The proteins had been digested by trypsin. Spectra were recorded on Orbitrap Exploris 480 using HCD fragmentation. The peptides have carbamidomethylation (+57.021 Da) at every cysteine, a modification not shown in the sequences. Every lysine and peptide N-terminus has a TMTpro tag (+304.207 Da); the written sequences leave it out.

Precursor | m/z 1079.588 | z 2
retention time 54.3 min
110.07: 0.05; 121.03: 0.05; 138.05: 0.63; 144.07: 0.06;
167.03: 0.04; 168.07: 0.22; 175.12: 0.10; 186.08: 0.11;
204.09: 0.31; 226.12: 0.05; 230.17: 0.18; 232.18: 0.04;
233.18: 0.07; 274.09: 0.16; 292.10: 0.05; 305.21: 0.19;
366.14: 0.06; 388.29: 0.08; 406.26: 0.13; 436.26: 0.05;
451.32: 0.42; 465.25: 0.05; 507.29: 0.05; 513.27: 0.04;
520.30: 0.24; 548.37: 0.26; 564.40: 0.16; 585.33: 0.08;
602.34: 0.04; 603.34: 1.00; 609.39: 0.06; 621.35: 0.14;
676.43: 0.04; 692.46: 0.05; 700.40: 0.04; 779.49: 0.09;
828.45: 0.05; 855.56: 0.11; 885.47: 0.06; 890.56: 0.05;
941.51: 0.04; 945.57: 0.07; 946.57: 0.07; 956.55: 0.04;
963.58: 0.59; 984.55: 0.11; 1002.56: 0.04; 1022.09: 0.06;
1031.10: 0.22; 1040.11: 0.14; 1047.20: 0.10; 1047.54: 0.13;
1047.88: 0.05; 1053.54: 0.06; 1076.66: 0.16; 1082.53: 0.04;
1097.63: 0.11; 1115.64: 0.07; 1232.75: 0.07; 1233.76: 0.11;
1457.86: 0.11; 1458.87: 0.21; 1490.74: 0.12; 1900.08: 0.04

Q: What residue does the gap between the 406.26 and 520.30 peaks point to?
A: Observed difference: 114.04. Matching residue: asparagine (N). Residue mass: 114.04.

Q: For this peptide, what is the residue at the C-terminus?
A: Lysine, symbol K.

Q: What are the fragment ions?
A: 603.34: b3-H3PO4+ | 963.58: y6+ | 451.32: y1+ | 520.30: b2+ | 305.21: cleaved tag | 1076.66: y7+ | 564.40: y2+ | 406.26: b1+ | 1457.86: y11+ | 984.55: b7-H3PO4+ | 1233.76: y9+ 13C | 1097.63: b8-H3PO4+ | 779.49: y4+ | 1232.75: y9+ | 945.57: y6-H2O+ | 885.47: b6-H3PO4+ | 828.45: b5-H3PO4+ | 226.12: internal PQ | 692.46: y3+ | 1082.53: b7+ | 700.40: b4-H3PO4+ | 513.27: internal PSSQL

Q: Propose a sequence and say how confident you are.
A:
1. TNT[Phospho]PQGVLPSSQLK 99%

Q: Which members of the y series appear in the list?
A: y1, y2, y3, y4, y6, y7, y9 and y11.